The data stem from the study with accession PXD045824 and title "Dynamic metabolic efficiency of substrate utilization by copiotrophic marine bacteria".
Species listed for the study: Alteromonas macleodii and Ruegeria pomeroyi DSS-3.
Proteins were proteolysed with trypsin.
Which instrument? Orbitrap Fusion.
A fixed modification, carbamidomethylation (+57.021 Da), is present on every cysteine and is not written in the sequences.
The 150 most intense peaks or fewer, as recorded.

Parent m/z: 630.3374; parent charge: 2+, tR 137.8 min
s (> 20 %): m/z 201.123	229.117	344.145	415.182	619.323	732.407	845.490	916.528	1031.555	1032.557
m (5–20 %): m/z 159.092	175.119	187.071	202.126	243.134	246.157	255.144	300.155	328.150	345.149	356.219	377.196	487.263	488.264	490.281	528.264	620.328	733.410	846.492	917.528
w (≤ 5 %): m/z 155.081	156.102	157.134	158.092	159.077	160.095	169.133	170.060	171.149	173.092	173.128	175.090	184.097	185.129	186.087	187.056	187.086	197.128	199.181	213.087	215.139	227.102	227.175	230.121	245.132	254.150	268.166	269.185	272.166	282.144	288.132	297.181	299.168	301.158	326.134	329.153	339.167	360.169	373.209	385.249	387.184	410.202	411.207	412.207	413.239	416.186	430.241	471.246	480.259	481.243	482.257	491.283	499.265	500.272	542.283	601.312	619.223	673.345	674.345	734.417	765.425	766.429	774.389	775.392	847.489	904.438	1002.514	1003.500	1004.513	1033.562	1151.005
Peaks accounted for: {"175.12": "y1", "246.16": "y2", "377.20": "y3", "490.28": "y4", "619.32": "y5", "732.41": "y6", "845.49": "y7", "916.53": "y8", "1031.56": "y9", "229.12": "b2", "344.15": "b3", "415.18": "b4", "528.26": "b5", "158.09": "y1-17", "360.17": "y3-17", "601.31": "y5-18", "326.13": "b3-18", "201.12": "a2", "387.18": "a4", "500.27": "a5", "157.13": "internal-AL-28", "159.08": "internal-DA-28", "185.13": "internal-AL", "187.07": "internal-DA", "199.18": "internal-LI-28", "215.14": "internal-IE-28", "227.18": "internal-LI", "243.13": "internal-IE", "245.13": "internal-LM", "300.16": "internal-IDA", "356.22": "internal-LIE", "413.24": "internal-IDAL", "202.13": "a2 isotope", "230.12": "b2 isotope", "301.16": "internal-IDA isotope", "345.15": "b3 isotope", "416.19": "b4 isotope", "491.28": "y4 isotope", "620.33": "y5 isotope", "733.41": "y6 isotope", "734.42": "y6 2nd isotope", "846.49": "y7 isotope", "847.49": "y7 2nd isotope", "917.53": "y8 isotope", "1032.56": "y9 isotope", "1033.56": "y9 2nd isotope"}
Match: DIDALIELMAR [high, 99%]
PTMs: none
Formula: C54H94N14O18S
Intensity explained: 84%
Bond coverage: 9 of 10
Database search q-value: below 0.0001
Taxon: Ruegeria pomeroyi
Neutral mass: 1258.660 Da
Residues whose order the peaks leave open: D1-I2